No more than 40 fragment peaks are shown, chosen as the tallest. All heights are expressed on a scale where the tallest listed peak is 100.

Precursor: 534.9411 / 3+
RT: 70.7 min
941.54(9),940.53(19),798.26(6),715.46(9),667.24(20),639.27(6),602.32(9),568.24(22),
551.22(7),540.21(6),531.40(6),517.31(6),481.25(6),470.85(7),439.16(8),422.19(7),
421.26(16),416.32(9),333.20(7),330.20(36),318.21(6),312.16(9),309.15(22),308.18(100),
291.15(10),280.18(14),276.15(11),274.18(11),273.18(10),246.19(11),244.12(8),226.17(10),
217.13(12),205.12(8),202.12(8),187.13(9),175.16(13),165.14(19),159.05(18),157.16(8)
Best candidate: TGNMMQPQLADKIR
Probability correct: 99%
PTMs: none
Formula: C66H115N21O21S2
Calculated mass: 1601.8018 Da
Error: -0.2 ppm
Matched intensity: 41%
Source protein: Valine--tRNA ligase (valS, Q8XCB3)
Residues whose order the peaks leave open: T1-G2, M4-Q6, P7-Q8, K12-I13
Ions assigned: y8-H2O^3 at 308.18 | y8 at 940.53 | b2 at 159.05 | y1 at 175.16 | b3 at 273.18 | y8+i at 941.54 | y3 at 416.32 | y5 at 602.32 | y6 at 715.46 | y1-H2O at 157.16 | y8^2 at 470.85 | b5-H2O at 517.31 | y4 at 531.40

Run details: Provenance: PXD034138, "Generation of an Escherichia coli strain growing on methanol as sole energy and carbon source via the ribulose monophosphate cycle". organism=Escherichia coli. Sample conditions: material: cells. The peptides result from digestion with trypsin. The peptides were measured on Orbitrap Fusion Lumos. Fragments were measured at unit resolution, so match them within 0.5 m/z.